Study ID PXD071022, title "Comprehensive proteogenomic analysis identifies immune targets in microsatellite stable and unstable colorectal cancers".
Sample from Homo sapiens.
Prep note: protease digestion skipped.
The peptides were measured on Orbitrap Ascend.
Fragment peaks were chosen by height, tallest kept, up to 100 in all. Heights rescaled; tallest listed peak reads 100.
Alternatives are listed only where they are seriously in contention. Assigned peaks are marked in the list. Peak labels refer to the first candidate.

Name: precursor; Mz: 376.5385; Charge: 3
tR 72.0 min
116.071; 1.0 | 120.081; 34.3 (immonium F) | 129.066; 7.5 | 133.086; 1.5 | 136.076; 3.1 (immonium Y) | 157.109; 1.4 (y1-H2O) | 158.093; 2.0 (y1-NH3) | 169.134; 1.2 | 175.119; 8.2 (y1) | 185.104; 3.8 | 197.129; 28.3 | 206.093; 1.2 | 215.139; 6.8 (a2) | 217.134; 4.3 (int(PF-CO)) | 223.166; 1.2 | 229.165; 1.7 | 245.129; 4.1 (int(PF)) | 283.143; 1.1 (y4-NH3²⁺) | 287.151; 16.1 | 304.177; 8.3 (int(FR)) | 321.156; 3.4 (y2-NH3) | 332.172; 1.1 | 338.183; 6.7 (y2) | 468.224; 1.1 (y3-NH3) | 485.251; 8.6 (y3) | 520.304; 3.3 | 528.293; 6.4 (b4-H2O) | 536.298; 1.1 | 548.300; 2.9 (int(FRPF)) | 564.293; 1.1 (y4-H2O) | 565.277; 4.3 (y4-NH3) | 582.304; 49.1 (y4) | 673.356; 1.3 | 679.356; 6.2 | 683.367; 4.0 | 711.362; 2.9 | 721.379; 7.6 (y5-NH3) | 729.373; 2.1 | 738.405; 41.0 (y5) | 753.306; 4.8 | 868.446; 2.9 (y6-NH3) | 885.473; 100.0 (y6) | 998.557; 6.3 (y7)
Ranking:
1. EIFRPFYR 0.99
Mods: none; Elemental formula: C55H78N14O12; Bond coverage: 7 of 7; Protein match: Phospholipase A and acyltransferase 3 (PLAAT3, P53816); Species: Homo sapiens; Stretches of unproven order: none